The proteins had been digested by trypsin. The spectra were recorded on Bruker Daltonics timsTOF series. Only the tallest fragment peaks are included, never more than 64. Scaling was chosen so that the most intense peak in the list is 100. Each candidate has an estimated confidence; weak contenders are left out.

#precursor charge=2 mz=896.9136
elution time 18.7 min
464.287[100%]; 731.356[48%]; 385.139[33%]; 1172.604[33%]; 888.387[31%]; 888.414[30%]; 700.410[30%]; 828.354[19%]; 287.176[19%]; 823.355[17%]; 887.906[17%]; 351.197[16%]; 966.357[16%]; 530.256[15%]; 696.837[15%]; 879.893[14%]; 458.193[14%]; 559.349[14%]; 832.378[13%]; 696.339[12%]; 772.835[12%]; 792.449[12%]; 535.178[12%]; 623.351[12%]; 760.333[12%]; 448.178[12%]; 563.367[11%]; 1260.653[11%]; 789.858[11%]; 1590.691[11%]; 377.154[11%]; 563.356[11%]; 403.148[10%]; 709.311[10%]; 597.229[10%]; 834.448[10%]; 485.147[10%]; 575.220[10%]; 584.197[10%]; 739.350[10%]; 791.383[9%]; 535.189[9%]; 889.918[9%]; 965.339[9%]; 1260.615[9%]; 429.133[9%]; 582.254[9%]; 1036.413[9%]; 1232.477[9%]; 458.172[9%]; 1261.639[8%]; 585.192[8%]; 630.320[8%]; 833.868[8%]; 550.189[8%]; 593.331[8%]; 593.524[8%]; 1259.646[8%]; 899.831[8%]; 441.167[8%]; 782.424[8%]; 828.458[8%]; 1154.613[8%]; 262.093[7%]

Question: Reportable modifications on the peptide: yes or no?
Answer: None to report.

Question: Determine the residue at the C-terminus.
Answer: Lysine [K].

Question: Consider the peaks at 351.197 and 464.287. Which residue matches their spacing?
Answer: A difference of 113.090 is observed; it matches leucine or isoleucine (L/I), residue mass 113.084.

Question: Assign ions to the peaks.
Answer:
351.197,y3
464.287,y4
563.356,y5
700.410,y6
828.458,y7
1172.604,y10
1259.646,y11
630.320,y11^2
731.356,y13^2
832.378,y15^2
403.148,b4
965.339,b9
1154.613,y10-H2O
385.139,b4-H2O
887.906,p-H2O^2
888.387,p-NH3^2
888.414,p-H2O^2 iso1
1260.653,y11 iso1

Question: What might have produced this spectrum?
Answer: ESDAMSTQDQHVLFGK
Confidence: secure, 99%

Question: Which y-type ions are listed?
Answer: y3, y4, y5, y6, y7, y10, y11, y13 and y15.

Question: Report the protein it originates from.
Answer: A-kinase anchor protein 9 (AKAP9, Q99996), residues 2267 to 2282.